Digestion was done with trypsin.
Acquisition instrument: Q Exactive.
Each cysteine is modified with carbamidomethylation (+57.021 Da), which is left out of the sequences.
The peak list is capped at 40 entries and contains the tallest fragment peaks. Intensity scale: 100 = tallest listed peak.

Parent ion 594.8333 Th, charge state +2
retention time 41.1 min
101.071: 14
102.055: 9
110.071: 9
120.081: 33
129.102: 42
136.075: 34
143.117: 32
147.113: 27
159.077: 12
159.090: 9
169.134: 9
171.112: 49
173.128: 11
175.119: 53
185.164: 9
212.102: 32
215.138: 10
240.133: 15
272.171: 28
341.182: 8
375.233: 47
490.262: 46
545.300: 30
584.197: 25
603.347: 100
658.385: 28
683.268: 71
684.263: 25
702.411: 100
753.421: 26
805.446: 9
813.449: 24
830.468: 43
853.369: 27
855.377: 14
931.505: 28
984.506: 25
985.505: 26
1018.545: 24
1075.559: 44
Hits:
1. LGSTQVLDTVR (99%)
Modified residues: none
Calculated monoisotopic mass: 1187.6510 Da
Matched intensity: 52%
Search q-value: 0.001
Order not fixed by the main ion series: T9-V10
Labelled peaks:
101.071: immonium Q
143.117: a2+
171.112: b2+
175.119: y1+
240.133: b3-H2O+
341.182: b4-H2O+
375.233: y3+
490.262: y4+
603.347: y5+
702.411: y6+
813.449: y7-NH3+
830.468: y7+
931.505: y8+
1018.545: y9+
1075.559: y10+